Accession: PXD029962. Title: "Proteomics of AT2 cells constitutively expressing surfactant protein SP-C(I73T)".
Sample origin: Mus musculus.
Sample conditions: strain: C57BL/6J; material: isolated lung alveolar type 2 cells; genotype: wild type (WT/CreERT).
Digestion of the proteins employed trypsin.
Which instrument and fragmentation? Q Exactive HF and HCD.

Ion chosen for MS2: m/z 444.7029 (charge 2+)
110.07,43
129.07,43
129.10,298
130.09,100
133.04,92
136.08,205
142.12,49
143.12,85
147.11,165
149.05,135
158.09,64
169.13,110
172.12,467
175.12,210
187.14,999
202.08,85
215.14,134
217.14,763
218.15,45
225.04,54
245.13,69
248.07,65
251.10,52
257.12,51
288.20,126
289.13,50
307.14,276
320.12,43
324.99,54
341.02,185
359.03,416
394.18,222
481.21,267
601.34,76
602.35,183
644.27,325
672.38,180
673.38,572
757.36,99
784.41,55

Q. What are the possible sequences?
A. MLYSSC[Carbamidomethyl]K
Estimated confidence: confident, 99%

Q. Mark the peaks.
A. a2 217.14 | y5 644.27 | y1-H2O 129.10 | y2 307.14 | y4 481.21 | y3 394.18 | immonium Y 136.08 | y1 147.11 | y1-NH3 130.09 | y6 757.36 | immonium C(cam) 133.04 | b2 245.13 | y2-H2O 289.13

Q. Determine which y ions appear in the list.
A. y1, y2, y3, y4, y5 and y6.

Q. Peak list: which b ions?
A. b2.

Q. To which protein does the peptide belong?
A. Twinfilin-1 (Twf1, Q91YR1), residues 270 to 276 (shared; other genes: 1).

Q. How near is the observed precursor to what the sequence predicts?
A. Theory gives m/z 444.7013; the error is then +3.5 ppm.